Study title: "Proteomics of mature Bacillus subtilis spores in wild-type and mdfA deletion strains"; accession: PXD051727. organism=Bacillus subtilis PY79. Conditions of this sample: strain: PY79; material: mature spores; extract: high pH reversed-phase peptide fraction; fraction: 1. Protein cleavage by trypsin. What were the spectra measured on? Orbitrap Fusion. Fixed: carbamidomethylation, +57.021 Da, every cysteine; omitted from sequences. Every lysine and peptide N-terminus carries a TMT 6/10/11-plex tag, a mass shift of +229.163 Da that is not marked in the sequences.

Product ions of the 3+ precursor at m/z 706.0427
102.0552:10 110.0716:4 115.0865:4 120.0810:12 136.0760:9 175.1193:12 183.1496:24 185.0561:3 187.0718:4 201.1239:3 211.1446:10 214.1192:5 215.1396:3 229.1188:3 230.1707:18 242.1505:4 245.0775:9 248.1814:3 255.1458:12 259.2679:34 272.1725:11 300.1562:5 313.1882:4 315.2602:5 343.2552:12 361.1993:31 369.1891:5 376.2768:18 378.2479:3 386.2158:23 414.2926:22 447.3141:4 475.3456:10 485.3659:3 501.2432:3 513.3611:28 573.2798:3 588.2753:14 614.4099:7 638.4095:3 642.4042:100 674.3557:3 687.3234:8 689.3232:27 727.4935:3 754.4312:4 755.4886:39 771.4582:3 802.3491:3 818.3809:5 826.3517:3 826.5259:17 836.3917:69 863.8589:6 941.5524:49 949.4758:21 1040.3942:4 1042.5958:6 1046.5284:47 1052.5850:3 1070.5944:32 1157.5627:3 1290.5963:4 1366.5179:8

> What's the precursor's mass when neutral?
Using (m/z − 1.00728) × 3, the mass is 2115.106 Da.

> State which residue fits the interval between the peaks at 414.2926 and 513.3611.
They sit 99.0685 apart, and that matches valine (V) (residue mass 99.0684).

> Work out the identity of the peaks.
102.0552 immonium E
120.0810 immonium F
175.1193 y1
183.1496 internal PI-CO
187.0718 internal AD
201.1239 internal VE-CO
211.1446 internal PI
229.1188 internal VE
230.1707 cleaved tag
245.0775 internal DE
255.1458 y2-NH3
272.1725 y2
300.1562 internal AVE
315.2602 a1
343.2552 b1
369.1891 y3-NH3
386.2158 y3
414.2926 b2
485.3659 a3
501.2432 y4
513.3611 b3
588.2753 y5
614.4099 a4
642.4042 b4
689.3232 y6
727.4935 a5
755.4886 b5
818.3809 y7-H2O
826.5259 b6
836.3917 y7
941.5524 b7
949.4758 y8
1042.5958 a8
1046.5284 y9
1052.5850 b8-H2O
1070.5944 b8
1157.5627 y10-H2O
1290.5963 y11

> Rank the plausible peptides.
IAVELADEPIFTSDNPR (99%)